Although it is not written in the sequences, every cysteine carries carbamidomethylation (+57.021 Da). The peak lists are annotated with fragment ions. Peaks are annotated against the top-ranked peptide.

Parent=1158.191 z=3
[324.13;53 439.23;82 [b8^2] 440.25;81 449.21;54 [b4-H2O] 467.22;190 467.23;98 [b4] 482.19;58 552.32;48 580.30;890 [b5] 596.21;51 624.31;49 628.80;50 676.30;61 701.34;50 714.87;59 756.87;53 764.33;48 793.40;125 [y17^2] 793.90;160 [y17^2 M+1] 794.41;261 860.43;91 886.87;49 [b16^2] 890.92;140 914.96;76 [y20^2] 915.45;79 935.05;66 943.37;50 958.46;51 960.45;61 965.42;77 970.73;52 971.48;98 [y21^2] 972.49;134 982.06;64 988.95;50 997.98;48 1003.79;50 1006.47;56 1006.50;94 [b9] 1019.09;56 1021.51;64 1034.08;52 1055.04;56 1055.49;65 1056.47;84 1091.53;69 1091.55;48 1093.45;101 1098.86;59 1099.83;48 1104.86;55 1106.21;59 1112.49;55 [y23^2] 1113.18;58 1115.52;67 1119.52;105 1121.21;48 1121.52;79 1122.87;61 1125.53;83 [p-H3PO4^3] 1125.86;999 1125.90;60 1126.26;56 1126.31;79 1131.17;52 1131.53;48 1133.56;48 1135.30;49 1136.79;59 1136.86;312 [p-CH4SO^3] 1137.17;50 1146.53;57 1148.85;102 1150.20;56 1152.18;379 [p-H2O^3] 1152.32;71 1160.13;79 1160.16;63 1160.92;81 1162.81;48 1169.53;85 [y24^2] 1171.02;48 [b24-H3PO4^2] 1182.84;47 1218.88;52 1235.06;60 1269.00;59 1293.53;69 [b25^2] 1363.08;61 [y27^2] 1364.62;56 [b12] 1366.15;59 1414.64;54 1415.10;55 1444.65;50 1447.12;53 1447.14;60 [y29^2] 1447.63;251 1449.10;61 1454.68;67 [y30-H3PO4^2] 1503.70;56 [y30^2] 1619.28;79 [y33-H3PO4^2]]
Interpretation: HTEVLPAEEENDS[+79.9663]LGADGTHGAGAM[+15.9949]ESAAGVLIK
Estimated confidence: fairly confident, 85%
Mods: phosphorylation on S13 and oxidation on M25 | Elemental formula: C141H227N40O58PS | Matched intensity: 33% | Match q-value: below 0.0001 | Measured neutral mass: 3471.551 Da | Order taken from the database: H1-V4, P6-A7, G15-A16, G18-M25, E26-K34

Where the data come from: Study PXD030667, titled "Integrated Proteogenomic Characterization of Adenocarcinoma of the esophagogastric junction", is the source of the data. Species: Homo sapiens. The protease used was trypsin. Data acquired on autoflex.